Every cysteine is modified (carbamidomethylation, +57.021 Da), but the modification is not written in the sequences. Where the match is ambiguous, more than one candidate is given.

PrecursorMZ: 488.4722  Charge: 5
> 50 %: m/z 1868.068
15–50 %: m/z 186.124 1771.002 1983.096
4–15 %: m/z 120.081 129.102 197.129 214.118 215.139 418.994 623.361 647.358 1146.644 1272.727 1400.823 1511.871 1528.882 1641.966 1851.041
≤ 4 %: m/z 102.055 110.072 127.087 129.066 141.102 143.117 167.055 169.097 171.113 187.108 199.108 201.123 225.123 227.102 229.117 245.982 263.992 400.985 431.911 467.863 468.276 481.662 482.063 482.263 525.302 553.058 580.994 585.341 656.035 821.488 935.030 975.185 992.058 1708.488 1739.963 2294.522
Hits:
- NVEIDPEIQKVKSREREQIK [very likely, 90%]
Modified residues: none
Monoisotopic mass: 2437.3289 Da
Precursor mass error: -1.7 ppm
Taxon: Homo sapiens
Annotation: 102.06 [imm(E)]; 129.10 [y1-18]; 186.12 [a2]; 199.11 [internal PE-28]; 201.12 [internal VE-28]; 214.12 [b2]; 227.10 [internal PE]; 229.12 [internal VE]; 623.36 [y15^3]; 821.49 [y13^2]; 992.06 [y16^2]; 1272.73 [y10]; 1400.82 [y11]; 1511.87 [y12-17]; 1528.88 [y12]; 1641.97 [y13]; 1771.00 [y14]; 1851.04 [y15-17]; 1868.07 [y15]; 1983.10 [y16]

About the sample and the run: Source species: Mus musculus. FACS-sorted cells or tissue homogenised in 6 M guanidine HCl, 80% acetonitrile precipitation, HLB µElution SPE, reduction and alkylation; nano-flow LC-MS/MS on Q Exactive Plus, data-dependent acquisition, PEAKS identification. The peptides went into the measurement without being digested by a protease.